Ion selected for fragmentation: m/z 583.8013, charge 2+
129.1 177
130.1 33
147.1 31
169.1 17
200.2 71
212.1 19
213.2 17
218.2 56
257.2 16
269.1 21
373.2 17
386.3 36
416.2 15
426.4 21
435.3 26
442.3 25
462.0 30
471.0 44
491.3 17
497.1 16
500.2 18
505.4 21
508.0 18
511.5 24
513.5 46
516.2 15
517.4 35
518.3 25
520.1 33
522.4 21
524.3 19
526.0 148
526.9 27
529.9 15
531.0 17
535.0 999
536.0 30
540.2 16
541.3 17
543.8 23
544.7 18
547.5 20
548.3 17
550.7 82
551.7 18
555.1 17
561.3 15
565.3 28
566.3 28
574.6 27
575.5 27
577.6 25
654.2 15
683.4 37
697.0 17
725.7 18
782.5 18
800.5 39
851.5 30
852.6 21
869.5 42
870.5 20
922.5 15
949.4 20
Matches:
* AAGGAT[Phospho]PKKSAK: 0.60
* AAGGATPKKS[Phospho]AK: 0.20
* SPLQRSLS[Phospho]AK: 0.05
Marked peaks under the best match:
129.1 177 y(1)-H2O
130.1 33 unassigned
147.1 31 y(1)
169.1 17 unassigned
200.2 71 unassigned
212.1 19 unassigned
213.2 17 unassigned
218.2 56 y(2)
257.2 16 unassigned
269.1 21 unassigned
373.2 17 unassigned
386.3 36 unassigned
416.2 15 unassigned
426.4 21 b(10)-H3PO4++
435.3 26 y(9)-H3PO4++
442.3 25 unassigned
462.0 30 unassigned
471.0 44 unassigned
491.3 17 unassigned
497.1 16 unassigned
500.2 18 unassigned
505.4 21 unassigned
508.0 18 unassigned
511.5 24 unassigned
513.5 46 unassigned
516.2 15 unassigned
517.4 35 unassigned
518.3 25 unassigned
520.1 33 unassigned
522.4 21 unassigned
524.3 19 unassigned
526.0 148 unassigned
526.9 27 unassigned
529.9 15 unassigned
531.0 17 unassigned
535.0 999 p-H3PO4++
536.0 30 unassigned
540.2 16 unassigned
541.3 17 unassigned
543.8 23 unassigned
544.7 18 unassigned
547.5 20 unassigned
548.3 17 unassigned
550.7 82 unassigned
551.7 18 unassigned
555.1 17 unassigned
561.3 15 unassigned
565.3 28 unassigned
566.3 28 unassigned
574.6 27 unassigned
575.5 27 unassigned
577.6 25 unassigned
654.2 15 unassigned
683.4 37 unassigned
697.0 17 unassigned
725.7 18 unassigned
782.5 18 unassigned
800.5 39 unassigned
851.5 30 b(10)-H3PO4
852.6 21 b(10)-H3PO4 isotope
869.5 42 y(9)-H3PO4
870.5 20 y(9)-H3PO4 isotope
922.5 15 b(11)-H3PO4
949.4 20 unassigned

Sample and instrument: The sample was taken from Homo sapiens. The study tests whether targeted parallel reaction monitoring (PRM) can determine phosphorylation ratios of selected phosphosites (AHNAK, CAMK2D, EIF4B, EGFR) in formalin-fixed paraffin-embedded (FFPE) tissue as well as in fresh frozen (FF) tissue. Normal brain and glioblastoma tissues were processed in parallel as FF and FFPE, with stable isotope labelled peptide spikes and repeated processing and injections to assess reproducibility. Recorded for this sample: material: fresh frozen brain tissue; clinical group: normal brain. Measured on Orbitrap Fusion Lumos. Fragment tolerance: 0.5 m/z.